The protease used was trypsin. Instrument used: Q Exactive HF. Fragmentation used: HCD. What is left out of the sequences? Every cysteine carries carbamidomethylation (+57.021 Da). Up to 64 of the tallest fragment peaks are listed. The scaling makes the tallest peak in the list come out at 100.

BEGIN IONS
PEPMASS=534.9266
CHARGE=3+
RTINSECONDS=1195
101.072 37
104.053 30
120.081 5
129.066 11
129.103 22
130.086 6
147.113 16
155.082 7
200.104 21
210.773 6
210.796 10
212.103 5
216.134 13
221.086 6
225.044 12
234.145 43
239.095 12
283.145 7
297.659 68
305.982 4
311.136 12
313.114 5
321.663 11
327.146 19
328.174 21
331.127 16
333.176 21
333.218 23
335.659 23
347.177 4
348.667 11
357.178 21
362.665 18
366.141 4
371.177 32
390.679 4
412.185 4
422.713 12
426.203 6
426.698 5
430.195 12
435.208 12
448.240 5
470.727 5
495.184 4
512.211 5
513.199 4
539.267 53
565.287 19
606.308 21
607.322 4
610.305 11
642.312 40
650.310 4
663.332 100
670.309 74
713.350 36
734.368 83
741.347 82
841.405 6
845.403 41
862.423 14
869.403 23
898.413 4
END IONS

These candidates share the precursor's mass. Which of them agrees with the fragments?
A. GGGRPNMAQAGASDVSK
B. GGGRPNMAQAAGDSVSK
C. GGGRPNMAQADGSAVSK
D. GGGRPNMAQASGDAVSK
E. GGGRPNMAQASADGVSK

Candidate A. b and y ions that find a matching peak: 17 for A, 15 for B, 15 for C, 15 for D and 15 for E.

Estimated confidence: 0.99
What each peak is: 101.072 = imm. Q | 104.053 = imm. M | 129.066 = internal AG | 129.103 = y1-H2O | 130.086 = y1-NH3 | 147.113 = y1 | 200.104 = internal AQ | 212.103 = internal PN | 216.134 = y2-H2O | 234.145 = y2 | 327.146 = b7-NH3^2 | 328.174 = b4 | 331.127 = internal GASD | 333.218 = y3 | 335.659 = b7^2 | 362.665 = b8-NH3^2 | 371.177 = b8^2 | 422.713 = y9-H2O^2 | 426.203 = b9-H2O^2 | 426.698 = b9-NH3^2 | 435.208 = b9^2 | 448.240 = y4 | 470.727 = b10^2 | 539.267 = b6 | 606.308 = y6 | 642.312 = a7 | 663.332 = y7 | 670.309 = b7 | 713.350 = a8 | 734.368 = y8 | 741.347 = b8 | 845.403 = y9-NH3 | 862.423 = y9 | 869.403 = b9